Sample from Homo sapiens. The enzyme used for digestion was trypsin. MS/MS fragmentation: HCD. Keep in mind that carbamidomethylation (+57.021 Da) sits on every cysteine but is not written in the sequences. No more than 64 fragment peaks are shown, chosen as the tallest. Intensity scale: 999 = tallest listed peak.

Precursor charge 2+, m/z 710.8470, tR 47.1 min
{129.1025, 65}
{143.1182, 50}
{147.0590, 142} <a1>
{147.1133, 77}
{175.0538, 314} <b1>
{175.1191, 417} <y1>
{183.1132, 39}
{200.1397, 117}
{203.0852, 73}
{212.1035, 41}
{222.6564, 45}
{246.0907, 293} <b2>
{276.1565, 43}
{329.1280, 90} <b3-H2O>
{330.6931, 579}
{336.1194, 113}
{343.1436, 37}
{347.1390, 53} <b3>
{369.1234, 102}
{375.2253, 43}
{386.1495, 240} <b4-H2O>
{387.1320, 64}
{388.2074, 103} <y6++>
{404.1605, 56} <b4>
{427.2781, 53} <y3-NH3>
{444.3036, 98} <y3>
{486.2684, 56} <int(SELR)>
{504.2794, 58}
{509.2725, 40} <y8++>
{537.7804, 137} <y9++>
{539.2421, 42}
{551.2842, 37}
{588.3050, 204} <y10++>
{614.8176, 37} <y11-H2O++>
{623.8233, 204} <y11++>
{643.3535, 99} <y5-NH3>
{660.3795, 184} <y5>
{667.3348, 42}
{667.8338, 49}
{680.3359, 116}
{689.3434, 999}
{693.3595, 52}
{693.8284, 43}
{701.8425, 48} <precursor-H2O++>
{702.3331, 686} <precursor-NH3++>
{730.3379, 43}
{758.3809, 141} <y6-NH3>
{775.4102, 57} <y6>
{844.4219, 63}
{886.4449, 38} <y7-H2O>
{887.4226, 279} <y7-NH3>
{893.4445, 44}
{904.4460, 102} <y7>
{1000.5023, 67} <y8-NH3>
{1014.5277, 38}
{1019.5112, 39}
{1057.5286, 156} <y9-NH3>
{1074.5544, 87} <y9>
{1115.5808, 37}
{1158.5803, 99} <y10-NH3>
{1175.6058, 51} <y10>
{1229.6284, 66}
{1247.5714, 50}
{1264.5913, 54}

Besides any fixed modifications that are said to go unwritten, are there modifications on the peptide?
Yes. Modification entry: carbamylation on the N-terminus.

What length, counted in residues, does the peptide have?
12 amino acid residues.

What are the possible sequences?
(carb)-MATGIEDSELRR (very high, 99%)

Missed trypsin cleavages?
Yes; the enzyme missed 1, after R11.

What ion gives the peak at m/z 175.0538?
The peak at m/z 175.0538 comes from b1, that is, the first residue (M), charge 1+.

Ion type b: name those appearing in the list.
b1, b2, b3 and b4.